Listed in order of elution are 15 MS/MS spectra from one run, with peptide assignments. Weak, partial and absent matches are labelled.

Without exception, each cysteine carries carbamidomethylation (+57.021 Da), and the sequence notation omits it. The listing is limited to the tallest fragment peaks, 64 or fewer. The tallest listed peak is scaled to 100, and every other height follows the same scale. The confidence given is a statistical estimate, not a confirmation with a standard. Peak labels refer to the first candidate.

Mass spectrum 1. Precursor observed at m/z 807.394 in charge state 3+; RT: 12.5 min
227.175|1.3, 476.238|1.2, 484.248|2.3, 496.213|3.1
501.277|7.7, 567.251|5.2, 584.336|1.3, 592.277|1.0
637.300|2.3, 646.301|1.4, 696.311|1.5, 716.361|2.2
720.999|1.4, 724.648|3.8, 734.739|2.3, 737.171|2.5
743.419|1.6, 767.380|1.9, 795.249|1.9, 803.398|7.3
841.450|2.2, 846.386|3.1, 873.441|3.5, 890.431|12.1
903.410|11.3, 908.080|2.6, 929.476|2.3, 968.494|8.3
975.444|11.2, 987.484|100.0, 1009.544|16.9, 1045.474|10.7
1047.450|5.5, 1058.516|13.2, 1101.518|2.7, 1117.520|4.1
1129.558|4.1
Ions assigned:
501.277,y5
716.361,y7
803.398,y8
890.431,y9
987.484,y10
1058.516,y11
1129.558,y12
227.175,b2
584.336,b7
484.248,y5-NH3
841.450,b10-H2O
Peptide: ILASAGASTSGSSNSAAPSSSQPASAR - 0.90
Bond coverage: 9 of 26; Source protein: Uncharacterized protein (CHLRE_03g173000v5, A0A2K3DX66); Residues: 144-170

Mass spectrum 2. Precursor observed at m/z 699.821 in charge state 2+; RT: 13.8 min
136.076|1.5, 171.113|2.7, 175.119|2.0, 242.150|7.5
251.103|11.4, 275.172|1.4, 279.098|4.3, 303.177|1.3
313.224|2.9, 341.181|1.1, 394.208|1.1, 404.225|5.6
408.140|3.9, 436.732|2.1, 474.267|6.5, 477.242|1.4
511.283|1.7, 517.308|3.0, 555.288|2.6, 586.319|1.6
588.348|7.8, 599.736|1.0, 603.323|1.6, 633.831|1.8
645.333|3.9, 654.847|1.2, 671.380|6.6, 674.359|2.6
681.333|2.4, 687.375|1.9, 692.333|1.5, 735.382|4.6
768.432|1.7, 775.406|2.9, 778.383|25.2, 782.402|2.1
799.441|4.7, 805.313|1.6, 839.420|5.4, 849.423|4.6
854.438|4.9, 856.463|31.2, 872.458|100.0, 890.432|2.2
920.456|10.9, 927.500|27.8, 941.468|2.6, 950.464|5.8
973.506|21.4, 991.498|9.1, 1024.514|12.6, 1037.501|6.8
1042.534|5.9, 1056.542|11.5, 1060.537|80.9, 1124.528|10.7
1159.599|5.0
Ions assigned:
175.119,y1
303.177,y2
404.225,y3
517.308,y4
588.348,y5
735.382,y6
920.456,y8
991.498,y9
279.098,b2
408.140,b3
671.380,y6-CH4SO
799.441,y7-CH4SO
856.463,y8-CH4SO
927.500,y9-CH4SO
1056.542,y10-CH4SO
251.103,a2
136.076,Y immonium
Peptide: DYEAGQM[Oxidation]ALTQR - 0.99
Bond coverage: 9 of 11

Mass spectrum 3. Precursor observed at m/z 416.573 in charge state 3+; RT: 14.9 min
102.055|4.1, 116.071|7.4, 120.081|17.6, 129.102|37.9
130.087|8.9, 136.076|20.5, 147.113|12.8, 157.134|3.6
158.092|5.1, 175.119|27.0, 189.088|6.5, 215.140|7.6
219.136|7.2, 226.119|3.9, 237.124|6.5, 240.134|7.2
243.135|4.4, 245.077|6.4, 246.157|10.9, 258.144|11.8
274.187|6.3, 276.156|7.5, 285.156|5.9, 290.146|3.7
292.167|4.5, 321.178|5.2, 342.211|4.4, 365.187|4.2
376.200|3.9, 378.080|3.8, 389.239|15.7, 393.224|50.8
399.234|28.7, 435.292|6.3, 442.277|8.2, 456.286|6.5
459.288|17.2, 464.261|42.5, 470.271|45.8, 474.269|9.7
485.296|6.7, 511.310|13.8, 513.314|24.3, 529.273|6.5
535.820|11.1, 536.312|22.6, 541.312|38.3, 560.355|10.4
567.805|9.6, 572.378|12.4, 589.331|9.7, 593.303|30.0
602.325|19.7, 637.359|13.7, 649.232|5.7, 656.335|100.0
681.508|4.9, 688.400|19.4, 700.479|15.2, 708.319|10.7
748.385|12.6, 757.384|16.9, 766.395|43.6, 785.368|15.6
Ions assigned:
147.113,y1
459.288,y5
572.378,y6
700.479,y7
567.805,y11 2+
215.140,b2
129.102,y1-H2O
130.087,y1-NH3
342.211,y4-H2O
Peptide: ITDAM[Oxidation]KLVAAAK - 0.90
Bond coverage: 6 of 11; Source protein: ATP synthase gamma chain, chloroplastic (ATPC, P12113); Residues: 53-64
Probably mixed in: RLEAADEAFAR (3+), giving y1 175.119, y2 246.157, y3 393.224, b3 399.234, y4 464.261, b4 470.271, b5 541.312, y5 593.303, b6 656.335

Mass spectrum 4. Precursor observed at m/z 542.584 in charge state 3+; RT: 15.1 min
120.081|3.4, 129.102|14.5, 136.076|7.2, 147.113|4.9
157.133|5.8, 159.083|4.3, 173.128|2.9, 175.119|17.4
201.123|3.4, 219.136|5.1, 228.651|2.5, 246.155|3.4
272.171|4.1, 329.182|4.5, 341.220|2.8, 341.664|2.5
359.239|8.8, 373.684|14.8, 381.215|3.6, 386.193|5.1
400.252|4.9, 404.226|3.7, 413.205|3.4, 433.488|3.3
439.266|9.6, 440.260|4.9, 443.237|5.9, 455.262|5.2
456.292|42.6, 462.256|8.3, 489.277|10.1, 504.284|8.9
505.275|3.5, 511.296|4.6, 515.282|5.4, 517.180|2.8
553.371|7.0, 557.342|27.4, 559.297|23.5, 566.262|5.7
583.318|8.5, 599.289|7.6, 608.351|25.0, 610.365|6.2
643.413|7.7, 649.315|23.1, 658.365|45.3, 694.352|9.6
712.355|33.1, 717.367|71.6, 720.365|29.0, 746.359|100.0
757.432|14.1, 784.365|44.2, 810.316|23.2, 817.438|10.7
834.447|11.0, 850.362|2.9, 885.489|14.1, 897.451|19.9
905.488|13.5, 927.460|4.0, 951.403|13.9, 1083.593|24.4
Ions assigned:
175.119,y1
359.239,y3
456.292,y4
228.651,y4 2+
557.342,y5
717.367,y6
810.316,b7
439.266,y4-NH3
136.076,Y immonium
Peptide: DKYCGDAVCTPAIR - 0.90
Bond coverage: 6 of 13; Source protein: FAD-binding domain-containing protein (CHLRE_16g690431v5, A8JAG1); Residues: 99-112
Probably mixed in: IAIANAM[Oxidation]YAK (2+), giving y1 147.113, y3 381.215, y5 599.289, y7 784.365, y8 897.451

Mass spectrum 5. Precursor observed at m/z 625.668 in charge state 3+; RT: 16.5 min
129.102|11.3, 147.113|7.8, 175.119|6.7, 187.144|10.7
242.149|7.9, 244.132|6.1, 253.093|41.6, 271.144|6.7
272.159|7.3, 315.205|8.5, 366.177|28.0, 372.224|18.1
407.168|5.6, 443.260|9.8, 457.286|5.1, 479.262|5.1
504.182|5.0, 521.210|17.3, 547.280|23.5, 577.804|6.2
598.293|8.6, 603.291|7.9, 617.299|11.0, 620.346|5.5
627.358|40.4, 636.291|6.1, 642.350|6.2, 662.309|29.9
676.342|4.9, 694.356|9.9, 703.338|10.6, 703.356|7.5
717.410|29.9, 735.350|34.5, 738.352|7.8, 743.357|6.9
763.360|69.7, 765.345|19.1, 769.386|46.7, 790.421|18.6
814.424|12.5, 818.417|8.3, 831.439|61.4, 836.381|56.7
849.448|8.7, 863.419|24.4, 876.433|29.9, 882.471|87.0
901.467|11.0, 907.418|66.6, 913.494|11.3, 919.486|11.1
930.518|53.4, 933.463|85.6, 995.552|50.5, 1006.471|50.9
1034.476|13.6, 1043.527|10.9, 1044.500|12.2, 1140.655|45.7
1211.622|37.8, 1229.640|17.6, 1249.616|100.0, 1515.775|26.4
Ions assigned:
175.119,y1
457.286,y4
620.346,y5
717.410,y6
831.439,y7
930.518,y8
1140.655,y10
735.350,b7
814.424,y7-NH3
913.494,y8-NH3
603.291,b6-H2O
187.144,a2
Peptide: TLPGHDNPIVNPYKGPR - 0.90
Bond coverage: 7 of 16; Source protein: Uncharacterized protein (CHLRE_12g527550v5, A8J5D4); Residues: 88-104

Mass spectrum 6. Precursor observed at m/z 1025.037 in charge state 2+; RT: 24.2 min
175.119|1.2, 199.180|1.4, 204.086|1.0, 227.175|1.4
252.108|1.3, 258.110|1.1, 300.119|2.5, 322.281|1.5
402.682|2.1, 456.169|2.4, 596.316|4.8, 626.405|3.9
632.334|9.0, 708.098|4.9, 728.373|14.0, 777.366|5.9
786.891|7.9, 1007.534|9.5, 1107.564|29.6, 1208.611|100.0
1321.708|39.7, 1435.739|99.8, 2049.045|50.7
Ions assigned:
175.119,y1
632.334,y6
1107.564,y11
1208.611,y12
1435.739,y14
227.175,b2
728.373,b6
596.316,b5-H2O
199.180,a2
252.108,int HN
258.110,int GAE
Peptide: LIYSHNLTSTSTVGAEVTR - 0.90
Bond coverage: 7 of 18; Source protein: Uncharacterized protein (CHLRE_05g241950v5, A8I528); Residues: 187-205

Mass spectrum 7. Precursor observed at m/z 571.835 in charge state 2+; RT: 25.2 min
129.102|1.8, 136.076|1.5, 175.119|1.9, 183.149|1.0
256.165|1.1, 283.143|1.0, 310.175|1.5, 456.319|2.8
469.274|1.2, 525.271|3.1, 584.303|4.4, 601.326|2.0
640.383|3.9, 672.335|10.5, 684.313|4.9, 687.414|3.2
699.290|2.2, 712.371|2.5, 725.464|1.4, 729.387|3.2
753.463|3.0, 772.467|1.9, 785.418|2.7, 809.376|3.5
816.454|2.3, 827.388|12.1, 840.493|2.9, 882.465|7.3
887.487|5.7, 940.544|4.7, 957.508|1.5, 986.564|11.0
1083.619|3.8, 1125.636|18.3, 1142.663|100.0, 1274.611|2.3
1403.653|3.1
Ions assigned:
175.119,y1
687.414,y6
816.454,y7
986.564,y9
640.383,b6
753.463,b7
840.493,b8
725.464,a7
1142.663,precursor
Peptide: RGLEAILSQR - 0.90
Bond coverage: 7 of 9; Source protein: 30S ribosomal protein S15 (CHLRE_06g264300v5, A8HWZ8); Residues: 89-98
Probably mixed in: KPGSVDQDPIFSQYK (3+), giving y2 310.175, b5 469.274, b6 584.303, y5 672.335, y6 785.418, b8 827.388, y7 882.465

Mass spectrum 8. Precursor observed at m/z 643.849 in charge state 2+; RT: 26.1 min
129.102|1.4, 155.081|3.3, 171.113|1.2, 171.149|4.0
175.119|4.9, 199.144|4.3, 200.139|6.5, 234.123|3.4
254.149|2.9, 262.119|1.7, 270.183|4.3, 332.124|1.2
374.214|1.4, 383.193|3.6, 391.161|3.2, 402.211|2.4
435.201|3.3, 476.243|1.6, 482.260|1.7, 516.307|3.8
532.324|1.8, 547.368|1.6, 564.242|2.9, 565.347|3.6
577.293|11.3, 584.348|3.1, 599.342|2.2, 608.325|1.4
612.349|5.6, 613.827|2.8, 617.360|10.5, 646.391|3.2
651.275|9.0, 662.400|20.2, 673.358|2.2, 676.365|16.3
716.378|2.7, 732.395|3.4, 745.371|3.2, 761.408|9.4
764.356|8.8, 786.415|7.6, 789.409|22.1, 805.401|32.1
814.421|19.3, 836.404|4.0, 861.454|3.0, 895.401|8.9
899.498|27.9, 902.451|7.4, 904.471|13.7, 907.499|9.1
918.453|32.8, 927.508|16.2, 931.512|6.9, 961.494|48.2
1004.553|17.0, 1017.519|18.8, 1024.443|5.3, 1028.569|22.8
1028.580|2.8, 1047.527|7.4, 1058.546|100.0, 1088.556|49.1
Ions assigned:
175.119,y1
617.360,y5
789.409,y7
918.453,y8
1017.519,y9
1088.556,y10
199.144,b2
270.183,b3
171.149,a2
Peptide: VVAVEGDTIEVR - 0.99
Bond coverage: 6 of 11; Source protein: signal peptidase I (CHLRE_07g344350v5, A0A2K3DKT7); Residues: 182-193

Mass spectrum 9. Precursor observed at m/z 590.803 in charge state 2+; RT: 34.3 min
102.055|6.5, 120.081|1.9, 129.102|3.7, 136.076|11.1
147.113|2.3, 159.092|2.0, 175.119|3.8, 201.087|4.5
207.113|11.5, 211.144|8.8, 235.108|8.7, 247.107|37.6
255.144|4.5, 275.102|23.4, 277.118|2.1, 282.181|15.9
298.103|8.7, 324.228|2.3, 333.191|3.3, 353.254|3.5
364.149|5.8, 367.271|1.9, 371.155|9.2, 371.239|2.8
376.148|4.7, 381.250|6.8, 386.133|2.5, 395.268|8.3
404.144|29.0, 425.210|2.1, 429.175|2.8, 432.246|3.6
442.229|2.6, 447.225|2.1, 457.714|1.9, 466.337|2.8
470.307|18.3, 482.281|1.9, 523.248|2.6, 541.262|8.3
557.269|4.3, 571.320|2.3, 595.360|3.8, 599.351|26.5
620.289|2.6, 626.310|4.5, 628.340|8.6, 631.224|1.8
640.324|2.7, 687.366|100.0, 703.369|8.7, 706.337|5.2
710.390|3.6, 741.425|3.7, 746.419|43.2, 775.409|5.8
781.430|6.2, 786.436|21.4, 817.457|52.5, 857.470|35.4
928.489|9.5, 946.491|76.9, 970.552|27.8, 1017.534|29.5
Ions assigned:
175.119,y1
371.239,y3
470.307,y4
599.351,y5
746.419,y6
817.457,y7
946.491,y8
1017.534,y9
235.108,b2
364.149,b3
255.144,y2-NH3
928.489,y8-H2O
207.113,a2
447.225,int AFEV
102.055,E immonium
120.081,F immonium
136.076,Y immonium
Peptide: YAEAFEVVPR - 0.99
Bond coverage: 8 of 9; Source protein: CCT-theta (CHLRE_03g168450v5, A8IF08); Residues: 442-451
Probably mixed in: LPLAVPSADVAK (2+), giving y1 147.113, b2 211.144, b3 324.228, y4 432.246, y7 687.366, y8 786.436, y9 857.470, y10 970.552

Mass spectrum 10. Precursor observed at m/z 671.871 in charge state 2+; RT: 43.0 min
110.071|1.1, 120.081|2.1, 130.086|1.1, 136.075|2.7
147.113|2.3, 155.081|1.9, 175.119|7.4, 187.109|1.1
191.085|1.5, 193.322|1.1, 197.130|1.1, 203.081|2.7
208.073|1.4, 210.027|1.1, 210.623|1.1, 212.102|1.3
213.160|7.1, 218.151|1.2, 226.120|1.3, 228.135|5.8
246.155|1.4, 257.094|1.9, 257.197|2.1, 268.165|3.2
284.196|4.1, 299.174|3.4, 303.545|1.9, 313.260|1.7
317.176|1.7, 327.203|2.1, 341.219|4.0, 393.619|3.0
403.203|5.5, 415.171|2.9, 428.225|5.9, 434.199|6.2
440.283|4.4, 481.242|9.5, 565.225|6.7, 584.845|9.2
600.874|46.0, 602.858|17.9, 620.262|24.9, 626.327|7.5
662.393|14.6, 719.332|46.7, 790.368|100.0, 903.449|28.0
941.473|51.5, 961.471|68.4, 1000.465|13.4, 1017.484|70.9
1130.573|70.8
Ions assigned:
175.119,y1
434.199,y4
620.262,y6
719.332,y7
790.368,y8
903.449,y9
1017.484,y10
1130.573,y11
213.160,b2
440.283,b4
1000.465,y10-NH3
228.135,int LN
284.196,int IAV
327.203,int VLN
341.219,int LNI
Peptide: LVLNIAVGESGDR - 0.99
Bond coverage: 8 of 12; Source protein: Uncharacterized protein (CHLRE_01g027000v5, A8HQ81); Residues: 17-29

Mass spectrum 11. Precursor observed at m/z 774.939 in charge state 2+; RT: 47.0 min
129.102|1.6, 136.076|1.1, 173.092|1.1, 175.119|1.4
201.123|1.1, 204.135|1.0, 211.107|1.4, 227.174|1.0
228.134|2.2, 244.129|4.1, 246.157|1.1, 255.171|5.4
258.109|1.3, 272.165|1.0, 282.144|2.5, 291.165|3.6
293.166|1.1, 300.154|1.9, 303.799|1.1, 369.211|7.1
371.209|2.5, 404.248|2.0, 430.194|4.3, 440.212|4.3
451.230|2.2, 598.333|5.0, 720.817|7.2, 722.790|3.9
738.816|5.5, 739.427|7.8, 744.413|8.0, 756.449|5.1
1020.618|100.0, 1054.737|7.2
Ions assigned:
175.119,y1
598.333,y5
1020.618,y9
173.092,b2
244.129,b3
430.194,b5
227.174,int LL
258.109,int AAD
Peptide: TAAADVPVLLPQTPR - 0.90
Bond coverage: 6 of 14; Source protein: HotDog ACOT-type domain-containing protein (CHLRE_16g683350v5, A0A2K3CUX0); Residues: 311-325

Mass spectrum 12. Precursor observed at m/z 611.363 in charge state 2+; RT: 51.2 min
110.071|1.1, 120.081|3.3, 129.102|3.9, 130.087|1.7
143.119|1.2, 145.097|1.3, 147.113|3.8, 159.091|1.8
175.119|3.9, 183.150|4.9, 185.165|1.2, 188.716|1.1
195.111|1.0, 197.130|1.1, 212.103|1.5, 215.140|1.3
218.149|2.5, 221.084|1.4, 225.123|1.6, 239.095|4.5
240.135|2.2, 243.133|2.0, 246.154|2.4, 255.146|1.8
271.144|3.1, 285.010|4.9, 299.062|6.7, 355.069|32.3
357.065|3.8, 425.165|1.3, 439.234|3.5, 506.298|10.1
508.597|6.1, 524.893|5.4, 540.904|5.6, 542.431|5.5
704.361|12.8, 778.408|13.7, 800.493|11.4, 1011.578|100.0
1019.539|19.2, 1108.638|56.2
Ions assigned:
147.113,y1
218.149,y2
800.493,y7
1011.578,y9
506.298,y9 2+
1108.638,y10
778.408,b7
129.102,y1-H2O
130.087,y1-NH3
183.150,a2
212.103,int PN
215.140,int EL-CO
225.123,int EL-H2O
243.133,int EL
439.234,int PNVQ
Peptide: LPPNVQELLAK - 0.99
Bond coverage: 6 of 10; Source protein: Uncharacterized protein (CHLRE_12g558600v5, A0A2K3D5P3); Residues: 165-175

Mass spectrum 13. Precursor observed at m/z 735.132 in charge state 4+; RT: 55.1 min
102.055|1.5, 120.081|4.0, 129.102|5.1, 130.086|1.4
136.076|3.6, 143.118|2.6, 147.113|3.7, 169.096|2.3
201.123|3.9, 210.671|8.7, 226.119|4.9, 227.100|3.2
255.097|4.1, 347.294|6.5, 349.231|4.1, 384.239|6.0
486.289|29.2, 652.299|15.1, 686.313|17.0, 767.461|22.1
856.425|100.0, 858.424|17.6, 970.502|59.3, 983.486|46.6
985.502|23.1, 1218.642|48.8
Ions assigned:
147.113,y1
486.289,y4
767.461,y7
384.239,y7 2+
686.313,b7
856.425,b9
129.102,y1-H2O
130.086,y1-NH3
169.096,b2-NH3
102.055,E immonium
Peptide: KGEGQGEIGIEGTAIEEADKGTPALPELK - 0.60; else anything else - 0.40

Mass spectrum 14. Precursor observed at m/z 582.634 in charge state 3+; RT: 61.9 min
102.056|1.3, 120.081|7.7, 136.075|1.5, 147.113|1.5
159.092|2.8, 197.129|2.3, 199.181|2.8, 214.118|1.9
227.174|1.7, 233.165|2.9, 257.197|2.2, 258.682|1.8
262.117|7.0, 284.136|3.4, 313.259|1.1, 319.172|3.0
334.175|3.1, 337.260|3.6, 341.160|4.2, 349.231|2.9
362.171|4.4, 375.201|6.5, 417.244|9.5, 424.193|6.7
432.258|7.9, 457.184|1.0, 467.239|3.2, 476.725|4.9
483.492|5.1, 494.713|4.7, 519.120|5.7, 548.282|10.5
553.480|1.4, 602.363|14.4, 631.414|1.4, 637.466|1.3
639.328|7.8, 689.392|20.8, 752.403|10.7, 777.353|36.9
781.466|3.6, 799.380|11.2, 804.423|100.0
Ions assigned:
147.113,y1
417.244,y4
548.282,y5
777.353,y7
375.201,b3
233.165,a2
102.056,E immonium
120.081,F immonium
Peptide: IFNVLGEPVDNMGNVK - 0.90
Bond coverage: 5 of 15

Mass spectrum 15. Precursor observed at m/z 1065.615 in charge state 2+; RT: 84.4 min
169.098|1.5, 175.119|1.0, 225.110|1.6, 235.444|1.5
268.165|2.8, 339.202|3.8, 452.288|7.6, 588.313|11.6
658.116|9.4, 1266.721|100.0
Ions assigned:
175.119,y1
588.313,y5
1266.721,y12
169.098,int PA
268.165,int PAV
339.202,int PAVA
452.288,int PAVAI
Peptide: LLPAVAIDAPAVLAQVPSTQR - 0.60; else anything else - 0.40

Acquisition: Species sampled: Chlamydomonas reinhardtii. The sample: material: cells, membrane-enriched pellet; treatment: UV-B; time: 16 h; medium: High Salt Medium. enzyme=trypsin. The data come from Q Exactive HF.